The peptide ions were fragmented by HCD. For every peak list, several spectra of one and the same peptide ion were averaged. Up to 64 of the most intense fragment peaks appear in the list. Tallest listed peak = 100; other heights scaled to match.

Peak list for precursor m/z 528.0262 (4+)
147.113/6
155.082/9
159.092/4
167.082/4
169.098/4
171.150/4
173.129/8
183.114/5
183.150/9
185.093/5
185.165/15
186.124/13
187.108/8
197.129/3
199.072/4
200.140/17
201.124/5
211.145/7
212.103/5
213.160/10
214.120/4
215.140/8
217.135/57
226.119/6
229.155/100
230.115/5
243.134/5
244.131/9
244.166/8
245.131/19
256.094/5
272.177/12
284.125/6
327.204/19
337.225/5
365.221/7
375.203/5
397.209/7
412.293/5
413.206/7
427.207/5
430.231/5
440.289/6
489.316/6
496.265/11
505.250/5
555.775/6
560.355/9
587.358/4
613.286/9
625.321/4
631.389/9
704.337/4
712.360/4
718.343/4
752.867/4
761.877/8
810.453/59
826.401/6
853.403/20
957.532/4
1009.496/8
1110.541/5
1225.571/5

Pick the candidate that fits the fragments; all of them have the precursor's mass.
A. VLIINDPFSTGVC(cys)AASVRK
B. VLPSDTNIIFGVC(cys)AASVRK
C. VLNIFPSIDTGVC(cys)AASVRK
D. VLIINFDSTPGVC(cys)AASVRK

Answer C: VLNIFPSIDTGVC(cys)AASVRK.

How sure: confident
Peak assignments:
853.403 y7
327.204 b3
185.165 a2
213.160 b2
631.389 y6
613.286 y11²⁺
560.355 y5
761.877 y14²⁺
1009.496 y9
413.206 int. PSID
555.775 y10²⁺
489.316 y4
440.289 b4
147.113 y1
826.401 y15-H2O²⁺
375.203 int. NIF
1225.571 y11
505.250 y9²⁺
230.115 int. AAS
212.103 int. AAS-H2O
427.207 y7²⁺
1110.541 y10
412.293 a4
704.337 y13-H2O²⁺
587.358 b5
752.867 y14-H2O²⁺